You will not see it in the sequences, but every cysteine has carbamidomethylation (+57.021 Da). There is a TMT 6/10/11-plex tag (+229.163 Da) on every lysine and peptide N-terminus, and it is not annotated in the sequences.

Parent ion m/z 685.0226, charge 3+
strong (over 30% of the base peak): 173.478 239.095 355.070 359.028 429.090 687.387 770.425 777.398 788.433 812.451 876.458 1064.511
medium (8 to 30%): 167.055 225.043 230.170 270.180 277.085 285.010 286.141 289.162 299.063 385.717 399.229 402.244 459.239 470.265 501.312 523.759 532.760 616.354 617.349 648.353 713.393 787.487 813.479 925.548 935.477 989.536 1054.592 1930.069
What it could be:
- VTDAATM[+15.9949]EIVEM[+15.9949]VLGGR (prob. 99%)
PTMs: oxidation on M7 and oxidation on M12 | Formula: C83[13C]4H150N21[15N]O30S2 | Theoretical neutral mass: 2052.0434 Da | Share of listed intensity explained: 41% | Neutral mass: 2052.046 Da
Peak annotations: cleaved tag 230.170, int(VLG) 270.180, y3 289.162, y4 402.244, y5 501.312, b4 616.354, y6 648.353, b5 687.387, y7-CH4SO 713.393, b6-H2O 770.425, y7 777.398, b6 788.433, y8 876.458, y9-CH4SO 925.548, b7 935.477, y9 989.536, y10-CH4SO 1054.592, b8 1064.511

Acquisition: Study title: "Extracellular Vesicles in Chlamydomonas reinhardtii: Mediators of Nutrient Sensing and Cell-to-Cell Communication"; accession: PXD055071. Species of origin: Chlamydomonas reinhardtii. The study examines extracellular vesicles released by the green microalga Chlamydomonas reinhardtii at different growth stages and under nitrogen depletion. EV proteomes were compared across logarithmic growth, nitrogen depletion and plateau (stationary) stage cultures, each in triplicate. The sample: material: extracellular vesicles from culture medium. Protein cleavage by trypsin. Fragmentation was carried out by HCD, with Orbitrap Fusion as the instrument.